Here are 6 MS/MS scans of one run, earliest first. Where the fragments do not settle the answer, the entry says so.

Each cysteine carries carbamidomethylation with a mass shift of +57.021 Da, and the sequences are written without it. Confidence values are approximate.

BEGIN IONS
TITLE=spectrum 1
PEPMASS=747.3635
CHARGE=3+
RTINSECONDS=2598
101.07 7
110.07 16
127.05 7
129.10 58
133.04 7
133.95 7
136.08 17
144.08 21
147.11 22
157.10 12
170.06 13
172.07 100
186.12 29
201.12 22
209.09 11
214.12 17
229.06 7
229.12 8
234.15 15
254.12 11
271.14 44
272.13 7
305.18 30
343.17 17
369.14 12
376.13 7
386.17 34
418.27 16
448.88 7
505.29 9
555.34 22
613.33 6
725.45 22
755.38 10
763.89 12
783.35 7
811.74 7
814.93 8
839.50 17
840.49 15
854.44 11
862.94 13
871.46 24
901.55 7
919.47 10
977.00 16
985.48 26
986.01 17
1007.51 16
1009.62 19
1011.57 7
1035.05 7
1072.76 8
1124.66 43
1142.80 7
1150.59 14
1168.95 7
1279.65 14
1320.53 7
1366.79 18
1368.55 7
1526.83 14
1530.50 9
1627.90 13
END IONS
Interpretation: NGVDINTCNQN[+0.9840]GLNGLHLASK - tentative; or NGVDINTCNQNGLN[+0.9840]GLHLASK - speculative; or NGVDINTCN[+0.9840]QNGLNGLHLASK - speculative; or NGVDIN[+0.9840]TCNQNGLNGLHLASK - speculative
The site of the modification is ambiguous.
Precursor neutral mass: 2239.069 Da
Identified fragments, taking the likeliest candidate:
- y_1, 147.11
- y_2, 234.15
- y_3, 305.18
- y_4, 418.27
- y_10 2+, 505.29
- y_18 2+, 985.48
- b_2, 172.07
- b_3, 271.14
- b_4, 386.17
- y_1-H2O, 129.10
- y_4-NH3 2+, 201.12
- b_3-NH3, 254.12
- b_4-NH3, 369.14
- a_2, 144.08
- GVD internal, 272.13
- DIN internal, 343.17
- imm. Q, 101.07
- imm. H, 110.07
- imm. C(cam), 133.04

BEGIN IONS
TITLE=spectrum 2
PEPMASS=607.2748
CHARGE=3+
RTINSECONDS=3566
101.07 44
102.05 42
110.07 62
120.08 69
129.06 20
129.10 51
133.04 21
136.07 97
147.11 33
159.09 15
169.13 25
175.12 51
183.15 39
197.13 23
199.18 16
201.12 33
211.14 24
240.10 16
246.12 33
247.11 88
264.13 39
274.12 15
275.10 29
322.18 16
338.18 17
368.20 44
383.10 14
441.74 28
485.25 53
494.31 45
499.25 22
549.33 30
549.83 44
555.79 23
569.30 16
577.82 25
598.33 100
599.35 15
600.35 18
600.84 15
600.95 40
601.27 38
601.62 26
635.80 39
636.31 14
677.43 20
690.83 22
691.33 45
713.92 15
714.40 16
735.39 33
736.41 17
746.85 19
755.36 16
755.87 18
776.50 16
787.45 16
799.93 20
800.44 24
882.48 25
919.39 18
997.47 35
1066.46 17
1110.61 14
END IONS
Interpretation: QYEQ[+0.9840]CLDFHLFYR - tentative; or QYEQCLDFHLFYR as its M+1 isotope - speculative; or Q[+0.9840]YEQCLDFHLFYR - speculative
Precursor neutral mass: 1818.803 Da
Identified fragments, taking the likeliest candidate:
- y_1, 175.12
- y_2, 338.18
- y_3, 485.25
- y_4, 598.33
- y_5, 735.39
- y_5 2+, 368.20
- y_6, 882.48
- y_6 2+, 441.74
- y_7, 997.47
- y_7 2+, 499.25
- y_8 2+, 555.79
- y_9 2+, 635.80
- y_10-H2O 2+, 691.33
- b_2-H2O, 274.12
- b_2-NH3, 275.10
- a_1, 101.07
- a_2, 264.13
- prec-H2O 3+, 601.27
- imm. E, 102.05
- imm. H, 110.07
- imm. F, 120.08
- imm. C(cam), 133.04
- imm. Y, 136.07

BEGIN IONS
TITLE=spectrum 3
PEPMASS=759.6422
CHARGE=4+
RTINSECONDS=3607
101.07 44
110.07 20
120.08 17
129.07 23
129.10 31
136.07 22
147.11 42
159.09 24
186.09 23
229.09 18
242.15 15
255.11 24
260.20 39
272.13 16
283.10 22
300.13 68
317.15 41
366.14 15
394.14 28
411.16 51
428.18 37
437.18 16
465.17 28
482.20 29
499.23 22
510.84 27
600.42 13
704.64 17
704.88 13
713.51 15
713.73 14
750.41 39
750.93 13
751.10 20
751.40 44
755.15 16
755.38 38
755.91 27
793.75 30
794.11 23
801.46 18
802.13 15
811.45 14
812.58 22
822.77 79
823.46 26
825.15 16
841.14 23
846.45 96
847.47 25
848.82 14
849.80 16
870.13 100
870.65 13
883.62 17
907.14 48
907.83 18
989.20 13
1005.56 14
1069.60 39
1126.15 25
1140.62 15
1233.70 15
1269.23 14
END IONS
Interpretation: AGGNQAASQLEEAGRAEM[+15.9949]LDHAVLLQVIK - good
Matched intensity: 50% | Precursor neutral mass: 3034.540 Da | Residues the ladder does not order: A1-G2, Q9-D20, H21-V27
Identified fragments:
- y_1, 147.11
- y_2, 260.20
- y_9 2+, 510.84
- y_21 3+, 793.75
- y_22 3+, 822.77
- y_23 3+, 846.45
- y_24 3+, 870.13
- b_2, 129.07
- b_3, 186.09
- b_4, 300.13
- b_5, 428.18
- b_6, 499.23
- y_1-H2O, 129.10
- b_4-NH3, 283.10
- b_5-NH3, 411.16
- b_6-NH3, 482.20
- a_2, 101.07
- a_4, 272.13
- prec-H2O 4+, 755.15
- prec-NH3 4+, 755.38
- GGN internal, 229.09
- QL internal, 242.15
- imm. H, 110.07

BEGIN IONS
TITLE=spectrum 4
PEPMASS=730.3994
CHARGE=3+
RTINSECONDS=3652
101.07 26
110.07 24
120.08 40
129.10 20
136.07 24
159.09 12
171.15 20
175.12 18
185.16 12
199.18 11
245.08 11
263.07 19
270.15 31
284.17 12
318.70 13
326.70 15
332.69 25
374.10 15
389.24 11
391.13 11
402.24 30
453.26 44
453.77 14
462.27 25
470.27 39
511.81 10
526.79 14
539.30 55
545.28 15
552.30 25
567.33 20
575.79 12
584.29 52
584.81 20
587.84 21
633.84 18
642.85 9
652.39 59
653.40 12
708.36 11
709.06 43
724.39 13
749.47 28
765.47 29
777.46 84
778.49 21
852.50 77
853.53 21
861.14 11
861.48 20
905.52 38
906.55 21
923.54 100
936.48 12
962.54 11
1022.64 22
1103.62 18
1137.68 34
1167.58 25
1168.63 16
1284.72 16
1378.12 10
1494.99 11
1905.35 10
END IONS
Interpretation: VVRDPPLQM[+15.9949]DVASILHLNR - firm
Matched intensity: 66% | Precursor neutral mass: 2188.176 Da | Residues the ladder does not order: V1-D4, L17-N18
Identified fragments:
- y_1, 175.12
- y_3, 402.24
- y_4, 539.30
- y_4 2+, 270.15
- y_5, 652.39
- y_5 2+, 326.70
- y_6, 765.47
- y_7, 852.50
- y_8, 923.54
- y_8 2+, 462.27
- y_9 2+, 511.81
- y_11 2+, 642.85
- b_4, 470.27
- b_5, 567.33
- b_5 2+, 284.17
- b_6 2+, 332.69
- b_7, 777.46
- b_7 2+, 389.24
- b_8, 905.52
- b_8 2+, 453.26
- b_9 2+, 526.79
- b_10, 1167.58
- b_10 2+, 584.29
- b_11 2+, 633.84
- b_10-NH3 2+, 575.79
- a_2, 171.15
- a_7, 749.47
- prec-CH4SO 3+, 709.06
- prec-H2O 3+, 724.39
- M[+15.9949]D internal, 263.07
- QM[+15.9949]D internal, 391.13
- imm. Q, 101.07
- imm. H, 110.07

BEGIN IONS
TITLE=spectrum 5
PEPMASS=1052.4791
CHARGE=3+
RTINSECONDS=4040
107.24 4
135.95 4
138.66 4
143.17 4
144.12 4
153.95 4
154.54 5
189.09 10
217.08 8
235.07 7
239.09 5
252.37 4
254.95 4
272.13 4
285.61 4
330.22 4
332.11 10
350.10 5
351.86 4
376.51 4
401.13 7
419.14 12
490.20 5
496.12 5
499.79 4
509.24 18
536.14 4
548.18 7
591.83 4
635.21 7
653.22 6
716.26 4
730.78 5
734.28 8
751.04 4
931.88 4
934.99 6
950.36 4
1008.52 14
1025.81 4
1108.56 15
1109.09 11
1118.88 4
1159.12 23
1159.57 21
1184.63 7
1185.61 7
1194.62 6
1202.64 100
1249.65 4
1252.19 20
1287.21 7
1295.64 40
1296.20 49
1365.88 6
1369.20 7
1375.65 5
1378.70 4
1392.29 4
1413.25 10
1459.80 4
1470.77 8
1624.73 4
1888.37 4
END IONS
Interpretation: SEDSM[+15.9949]SVSTLSFGVNRPTISCIFDYGNR - good
Matched intensity: 24% | Precursor neutral mass: 3154.415 Da | Residues the ladder does not order: S1-E2, V7-T9, L10-D24, Y25-R28
Identified fragments:
- y_4, 509.24
- y_19 2+, 1108.56
- y_23 2+, 1295.64
- b_2, 217.08
- b_3, 332.11
- b_4, 419.14
- b_6, 653.22
- b_4-H2O, 401.13
- b_5-H2O, 548.18
- b_7-H2O, 734.28
- a_2, 189.09
- DSM[+15.9949] internal, 350.10

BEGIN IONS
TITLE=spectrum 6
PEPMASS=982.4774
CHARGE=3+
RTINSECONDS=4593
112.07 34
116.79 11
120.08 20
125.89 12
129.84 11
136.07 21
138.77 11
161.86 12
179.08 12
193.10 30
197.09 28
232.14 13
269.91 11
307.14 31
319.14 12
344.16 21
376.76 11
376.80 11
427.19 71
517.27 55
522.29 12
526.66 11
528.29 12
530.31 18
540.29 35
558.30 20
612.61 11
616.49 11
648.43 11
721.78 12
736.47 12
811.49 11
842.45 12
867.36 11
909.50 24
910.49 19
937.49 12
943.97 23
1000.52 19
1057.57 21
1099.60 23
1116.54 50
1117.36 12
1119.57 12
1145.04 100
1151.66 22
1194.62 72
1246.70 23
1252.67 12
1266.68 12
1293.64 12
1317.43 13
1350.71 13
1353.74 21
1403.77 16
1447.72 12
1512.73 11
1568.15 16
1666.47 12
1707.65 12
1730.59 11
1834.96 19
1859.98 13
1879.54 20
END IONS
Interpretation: [+42.0106]-PGFTIVGPNSVQCYHFGLSPDLPICK - good
Matched intensity: 41% | Precursor neutral mass: 2944.410 Da | Residues the ladder does not order: P1-G2, T4-I5, P8-F16, G17-S19, P20-L22, P23-I24, C25-K26
Identified fragments:
- y_2, 307.14
- y_4, 517.27
- y_7, 842.45
- y_10, 1099.60
- y_19 2+, 1116.54
- y_20 2+, 1145.04
- b_2, 197.09
- b_3, 344.16
- b_5, 558.30
- b_2-H2O, 179.08
- b_4-H2O, 427.19
- b_5-H2O, 540.29
- a_1, 112.07
- imm. F, 120.08
- imm. Y, 136.07

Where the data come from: The sample analysed here came from Homo sapiens. The peptides result from digestion with trypsin. Dissociation method: HCD.